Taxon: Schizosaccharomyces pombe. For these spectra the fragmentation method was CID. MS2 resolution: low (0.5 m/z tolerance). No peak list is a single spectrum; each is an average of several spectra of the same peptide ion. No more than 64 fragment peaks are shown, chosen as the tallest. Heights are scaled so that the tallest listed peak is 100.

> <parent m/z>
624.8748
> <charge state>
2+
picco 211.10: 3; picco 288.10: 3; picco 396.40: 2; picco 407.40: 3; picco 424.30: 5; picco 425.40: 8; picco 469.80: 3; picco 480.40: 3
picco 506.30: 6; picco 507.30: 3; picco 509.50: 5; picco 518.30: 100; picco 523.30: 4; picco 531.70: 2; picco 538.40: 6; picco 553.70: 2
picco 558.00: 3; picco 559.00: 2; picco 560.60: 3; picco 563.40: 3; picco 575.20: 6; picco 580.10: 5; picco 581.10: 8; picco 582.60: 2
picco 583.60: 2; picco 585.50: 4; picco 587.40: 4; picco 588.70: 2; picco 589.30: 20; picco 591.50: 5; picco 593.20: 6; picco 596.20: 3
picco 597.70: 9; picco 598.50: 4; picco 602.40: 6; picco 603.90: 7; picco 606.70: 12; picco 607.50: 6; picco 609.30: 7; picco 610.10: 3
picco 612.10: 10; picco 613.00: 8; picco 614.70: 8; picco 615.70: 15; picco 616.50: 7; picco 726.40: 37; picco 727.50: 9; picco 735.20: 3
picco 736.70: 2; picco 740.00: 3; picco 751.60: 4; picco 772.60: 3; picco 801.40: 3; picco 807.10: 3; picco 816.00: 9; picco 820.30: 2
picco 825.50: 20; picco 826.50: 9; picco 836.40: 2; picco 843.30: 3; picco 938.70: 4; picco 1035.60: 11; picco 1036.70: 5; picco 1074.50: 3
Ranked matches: {"VNPLVTSLHLR": 0.99}
Modifications: none
Monoisotopic mass: 1247.7350 Da
Bonds covered: 6 of 10
From protein: Probable U3 small nucleolar RNA-associated protein 18 (SPBC29A3.06, P78750)
Taxon: Schizosaccharomyces pombe
Order not fixed by the main ion series: V1-N2, T6-S7, H9-R11
Labelled peaks: {"518.30": "y9 2+", "726.40": "y6", "825.50": "y7", "615.70": "precursor-H2O 2+", "1035.60": "y9", "727.50": "y6 M+1", "826.50": "y7 M+1", "425.40": "y3", "538.40": "y4", "506.30": "b5-NH3", "1036.70": "y9 M+1", "424.30": "b4", "523.30": "b5", "507.30": "b5-NH3 M+1", "469.80": "y8 2+"}